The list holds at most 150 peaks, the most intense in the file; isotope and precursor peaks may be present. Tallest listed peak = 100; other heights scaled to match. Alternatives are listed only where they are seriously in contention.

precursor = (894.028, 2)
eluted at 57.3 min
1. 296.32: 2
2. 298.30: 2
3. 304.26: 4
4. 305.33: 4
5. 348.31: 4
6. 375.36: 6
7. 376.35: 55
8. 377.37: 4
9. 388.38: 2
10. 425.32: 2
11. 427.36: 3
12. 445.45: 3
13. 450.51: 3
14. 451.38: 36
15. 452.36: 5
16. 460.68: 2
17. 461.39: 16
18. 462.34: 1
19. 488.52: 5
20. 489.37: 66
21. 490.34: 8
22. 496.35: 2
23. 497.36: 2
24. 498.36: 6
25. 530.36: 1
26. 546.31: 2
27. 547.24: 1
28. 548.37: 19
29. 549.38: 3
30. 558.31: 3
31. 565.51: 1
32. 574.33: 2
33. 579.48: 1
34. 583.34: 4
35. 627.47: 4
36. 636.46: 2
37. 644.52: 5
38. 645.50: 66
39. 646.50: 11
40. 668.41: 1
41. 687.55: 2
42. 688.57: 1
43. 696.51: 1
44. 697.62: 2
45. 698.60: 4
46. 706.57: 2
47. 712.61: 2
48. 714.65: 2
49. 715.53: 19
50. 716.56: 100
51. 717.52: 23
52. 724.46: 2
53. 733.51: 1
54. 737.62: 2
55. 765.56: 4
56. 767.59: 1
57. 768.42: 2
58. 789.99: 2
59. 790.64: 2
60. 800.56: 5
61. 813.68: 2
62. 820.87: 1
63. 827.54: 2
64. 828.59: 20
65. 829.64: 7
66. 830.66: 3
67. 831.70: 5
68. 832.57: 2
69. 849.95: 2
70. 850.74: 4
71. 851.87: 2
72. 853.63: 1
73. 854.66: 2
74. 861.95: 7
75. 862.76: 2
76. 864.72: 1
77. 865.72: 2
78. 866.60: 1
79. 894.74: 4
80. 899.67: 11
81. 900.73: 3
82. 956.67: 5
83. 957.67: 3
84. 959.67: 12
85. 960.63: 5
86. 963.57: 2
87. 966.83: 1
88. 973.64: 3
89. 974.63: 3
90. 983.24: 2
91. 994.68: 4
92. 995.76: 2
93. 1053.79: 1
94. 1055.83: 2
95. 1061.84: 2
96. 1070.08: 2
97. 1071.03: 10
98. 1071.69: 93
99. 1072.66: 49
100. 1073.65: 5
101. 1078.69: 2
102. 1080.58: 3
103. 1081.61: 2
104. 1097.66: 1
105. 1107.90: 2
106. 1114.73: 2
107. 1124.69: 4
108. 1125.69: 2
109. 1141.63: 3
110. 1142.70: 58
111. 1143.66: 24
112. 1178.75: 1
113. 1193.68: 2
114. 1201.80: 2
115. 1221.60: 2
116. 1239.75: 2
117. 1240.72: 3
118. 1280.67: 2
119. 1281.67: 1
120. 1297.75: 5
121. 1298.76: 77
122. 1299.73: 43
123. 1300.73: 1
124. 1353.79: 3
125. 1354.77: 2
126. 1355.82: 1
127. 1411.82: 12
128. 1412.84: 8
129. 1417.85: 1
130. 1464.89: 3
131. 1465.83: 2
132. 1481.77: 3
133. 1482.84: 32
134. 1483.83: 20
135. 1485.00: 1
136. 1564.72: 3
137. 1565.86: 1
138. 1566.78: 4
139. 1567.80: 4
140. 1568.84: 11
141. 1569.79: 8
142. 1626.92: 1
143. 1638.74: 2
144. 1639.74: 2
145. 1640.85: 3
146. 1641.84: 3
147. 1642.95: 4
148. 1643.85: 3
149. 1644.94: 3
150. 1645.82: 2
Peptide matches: {"[iTRAQ8plex]-ALPELAGDAPPK[iTRAQ8plex]": 0.99}
Modifications: an iTRAQ 8-plex tag on the N-terminus and an iTRAQ 8-plex tag on K12
Elemental formula: C67[13C]14H135N19[15N]2O23
Explained intensity: 73%
Observed mass: 1786.041 Da
Stretches of unproven order: P3-E4
Peak annotations: 716.56: y4+; 1071.69: b8+; 1298.76: y10+; 645.50: y3+; 489.37: b2+; 1142.70: b9+; 376.35: b1+; 1072.66: y8+; 1299.73: y10+ isotope; 451.38: y1+; 1143.66: b9+ isotope; 717.52: y4+ isotope; 828.59: b5+; 715.53: b4+; 548.37: y2+; 461.39: a2+; 959.67: y7+; 1411.82: y11+; 646.50: y3+ isotope; 899.67: b6+; 490.34: b2+ isotope; 1412.84: y11+ isotope; 829.64: b5+ isotope; 960.63: y7+ isotope; 452.36: y1+ isotope; 800.56: a5+; 956.67: b7+; 1073.65: y8+ isotope; 831.70: y5+; 1124.69: b9-H2O+; 627.47: y3-H2O+; 377.37: b1+ isotope; 348.31: a1+; 900.73: b6+ isotope; 549.38: y2+ isotope; 957.67: b7+ isotope; 1114.73: a9+; 1125.69: b9-H2O+ isotope; 1239.75: b10+; 706.57: y11++; 832.57: y5+ isotope

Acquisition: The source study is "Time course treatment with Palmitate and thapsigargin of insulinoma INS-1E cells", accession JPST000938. The sample was taken from Rattus rattus. Recorded for this sample: material: INS-1E insulinoma cells; strain: INS-1E. The peptides result from digestion with trypsin. Fragmentation: CID; instrument: LTQ Orbitrap Velos. MS2 resolution: low (0.5 m/z tolerance).